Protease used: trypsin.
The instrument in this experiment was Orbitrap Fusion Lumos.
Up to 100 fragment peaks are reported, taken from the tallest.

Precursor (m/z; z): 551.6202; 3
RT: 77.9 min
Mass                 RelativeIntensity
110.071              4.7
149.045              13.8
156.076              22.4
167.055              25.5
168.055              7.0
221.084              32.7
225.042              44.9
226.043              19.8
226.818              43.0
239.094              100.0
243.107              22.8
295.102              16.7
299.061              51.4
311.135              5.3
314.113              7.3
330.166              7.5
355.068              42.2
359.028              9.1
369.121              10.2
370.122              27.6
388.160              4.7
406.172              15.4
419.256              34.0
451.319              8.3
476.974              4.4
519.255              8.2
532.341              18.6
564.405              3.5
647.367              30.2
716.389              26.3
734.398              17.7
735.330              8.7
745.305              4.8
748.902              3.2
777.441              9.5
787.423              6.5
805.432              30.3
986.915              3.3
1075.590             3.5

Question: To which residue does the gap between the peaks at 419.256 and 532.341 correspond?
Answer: Observed 113.085, residue mass 113.084, matched to leucine or isoleucine (L/I).

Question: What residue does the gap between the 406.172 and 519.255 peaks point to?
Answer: They sit 113.083 apart, and that matches leucine or isoleucine (L/I) (residue mass 113.084).

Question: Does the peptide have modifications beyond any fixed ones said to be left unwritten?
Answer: Yes; a TMTpro tag on the N-terminus.

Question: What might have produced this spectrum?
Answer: (+304.21)-NLDSALSEIYSH [99%]

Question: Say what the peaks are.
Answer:
110.071  H immonium
156.076  y1
243.107  y2
330.166  int(LSE)
388.160  y3-H2O
406.172  y3
419.256  b1
519.255  y4
532.341  b2
647.367  b3
716.389  b4-H2O
734.398  b4
735.330  y6
777.441  a5
787.423  b5-H2O
805.432  b5

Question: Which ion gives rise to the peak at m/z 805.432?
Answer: The signal at m/z 805.432 is annotated b5: the first 5 residues (NLDSA), charge 1+.